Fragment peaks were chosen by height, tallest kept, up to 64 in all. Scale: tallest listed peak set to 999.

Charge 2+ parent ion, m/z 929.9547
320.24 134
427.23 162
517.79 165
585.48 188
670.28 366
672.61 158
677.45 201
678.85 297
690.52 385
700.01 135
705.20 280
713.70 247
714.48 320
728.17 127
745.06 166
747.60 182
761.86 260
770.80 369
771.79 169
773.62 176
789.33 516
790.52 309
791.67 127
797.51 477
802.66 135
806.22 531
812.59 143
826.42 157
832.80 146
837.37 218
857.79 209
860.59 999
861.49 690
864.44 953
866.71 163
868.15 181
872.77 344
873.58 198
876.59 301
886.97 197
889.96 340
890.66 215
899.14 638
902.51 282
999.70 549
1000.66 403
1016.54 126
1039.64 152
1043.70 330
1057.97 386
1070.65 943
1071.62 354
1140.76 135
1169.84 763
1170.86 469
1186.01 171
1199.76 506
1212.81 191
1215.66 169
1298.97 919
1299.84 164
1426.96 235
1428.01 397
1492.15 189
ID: STVERTDAPIVEGALADD (confident)
Modified residues: none
Calculated monoisotopic mass: 1857.8956 Da
Precursor error: -0.4 ppm
Share of listed intensity explained: 43%
Precursor neutral mass: 1857.895 Da
Assignments: 320.24: y3; 585.48: b11 2+; 690.52: y7; 770.80: b15 2+; 789.33: y8 or b7; 806.22: b16 2+; 860.59: b8; 861.49: b8 13C; 902.51: y9; 999.70: y10; 1000.66: y10 13C; 1070.65: y11; 1071.62: y11 13C; 1169.84: b11; 1170.86: b11 13C; 1298.97: b12; 1299.84: b12 13C; 1426.96: b14

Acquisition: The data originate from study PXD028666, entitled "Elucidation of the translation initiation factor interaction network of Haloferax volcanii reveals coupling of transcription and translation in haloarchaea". The sample was prepared from Haloferax volcanii. Experimental condition: material: cytoplasmic extract, nickel affinity eluate; extract: His6-tag co-affinity isolation, tryptic digest. Peptides were generated by digestion with trypsin. For these measurements the instrument was LTQ Orbitrap Velos and fragmentation was done by CID. MS2 resolution: low (0.5 m/z tolerance).